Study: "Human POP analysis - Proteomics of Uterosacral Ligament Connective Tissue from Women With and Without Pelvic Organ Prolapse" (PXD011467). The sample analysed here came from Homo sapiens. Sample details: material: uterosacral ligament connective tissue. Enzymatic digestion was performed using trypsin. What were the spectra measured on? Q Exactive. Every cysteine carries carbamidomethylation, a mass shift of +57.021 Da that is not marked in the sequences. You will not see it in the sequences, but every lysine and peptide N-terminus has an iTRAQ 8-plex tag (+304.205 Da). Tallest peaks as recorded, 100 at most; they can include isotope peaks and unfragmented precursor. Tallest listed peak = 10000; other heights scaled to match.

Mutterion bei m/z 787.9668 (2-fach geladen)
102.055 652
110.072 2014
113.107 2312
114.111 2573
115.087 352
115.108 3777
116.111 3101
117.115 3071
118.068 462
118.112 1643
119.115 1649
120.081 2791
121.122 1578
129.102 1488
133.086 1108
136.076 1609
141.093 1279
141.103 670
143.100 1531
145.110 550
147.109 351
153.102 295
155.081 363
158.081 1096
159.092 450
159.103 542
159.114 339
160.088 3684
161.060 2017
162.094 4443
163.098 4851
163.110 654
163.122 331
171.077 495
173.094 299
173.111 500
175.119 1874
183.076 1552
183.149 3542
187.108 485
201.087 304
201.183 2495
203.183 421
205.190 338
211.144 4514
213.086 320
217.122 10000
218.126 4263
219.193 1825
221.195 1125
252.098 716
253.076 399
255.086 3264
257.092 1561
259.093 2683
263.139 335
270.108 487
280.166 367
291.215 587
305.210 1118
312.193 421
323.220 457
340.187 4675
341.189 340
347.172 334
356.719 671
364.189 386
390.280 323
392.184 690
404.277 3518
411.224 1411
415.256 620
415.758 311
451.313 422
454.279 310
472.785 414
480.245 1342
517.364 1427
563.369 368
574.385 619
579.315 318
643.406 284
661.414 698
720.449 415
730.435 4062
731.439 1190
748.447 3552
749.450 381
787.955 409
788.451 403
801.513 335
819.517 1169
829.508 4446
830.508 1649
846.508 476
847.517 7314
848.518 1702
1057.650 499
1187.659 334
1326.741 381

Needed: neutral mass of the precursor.
The m/z less the proton mass (1.00728), all multiplied by 2, is 1573.919 Da.

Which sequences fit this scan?
VLGSSVPLEASVL
Match confidence: secure

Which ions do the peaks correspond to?
mz,ion
102.055,immonium E
113.107,tag reporter
114.111,tag reporter
115.108,tag reporter
116.111,tag reporter
117.115,tag reporter
118.112,tag reporter
119.115,tag reporter
121.122,tag reporter
305.210,intact tag
340.187,int PLE
341.189,int PLE 13C
404.277,b1+
411.224,int PLEA
517.364,b2+
574.385,b3+
643.406,b4-H2O+
661.414,b4+
720.449,a5+
730.435,b5-H2O+
731.439,b5-H2O+ 13C
748.447,b5+
749.450,b5+ 13C
819.517,a6+
829.508,b6-H2O+
830.508,b6-H2O+ 13C
847.517,b6+
848.518,b6+ 13C
1057.650,b8+
1326.741,b11-H2O+

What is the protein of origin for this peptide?
Basement membrane-specific heparan sulfate proteoglycan core protein (HSPG2, P98160), residues 2409 to 2421.

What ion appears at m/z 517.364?
Assignment for m/z 517.364: b2+, i.e. the first 2 residues (VL), charge 1+.

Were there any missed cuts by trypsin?
Count: 0.